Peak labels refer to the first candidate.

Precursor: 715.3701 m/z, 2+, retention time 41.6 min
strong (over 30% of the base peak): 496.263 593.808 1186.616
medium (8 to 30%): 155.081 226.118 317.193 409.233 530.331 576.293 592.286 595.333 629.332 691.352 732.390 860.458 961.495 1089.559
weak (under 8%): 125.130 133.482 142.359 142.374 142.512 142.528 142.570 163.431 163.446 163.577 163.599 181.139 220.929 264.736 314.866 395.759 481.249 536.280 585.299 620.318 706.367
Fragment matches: 181.139 = y1, 409.233 = y3, 496.263 = y4, 595.333 = y5, 732.390 = y6, 860.458 = y7, 961.495 = y8, 481.249 = y8++, 1089.559 = y9, 1186.616 = y10, 593.808 = y10++, 629.332 = y11++, 536.280 = y9-H2O++, 585.299 = y10-NH3++, 620.318 = y11-H2O++, 155.081 = b2-H2O, 226.118 = b3-H2O, 706.367 = prec-H2O++, 592.286 = internal PQTQH, 691.352 = internal PQTQHV
Peptide candidates:
1. ATAPQTQHVSPMR(+6) (confidence 0.99)
Modified residues: a heavy SILAC label on R13; Mass error: +1.2 ppm; Protein: Elongation factor 1-delta (EEF1D, P29692); Location: 124-136; Protein's organism: Homo sapiens; Precursor neutral mass: 1428.726 Da

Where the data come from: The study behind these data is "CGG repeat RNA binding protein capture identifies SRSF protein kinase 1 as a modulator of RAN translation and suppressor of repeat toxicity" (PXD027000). The sample derives from Homo sapiens. Sample conditions: strain: HEK293T; material: cells; extract: FLAG pull-down of PP7-tagged RNA. Proteins were cut into peptides with trypsin. Mass spectrometer Orbitrap Fusion, fragmentation HCD.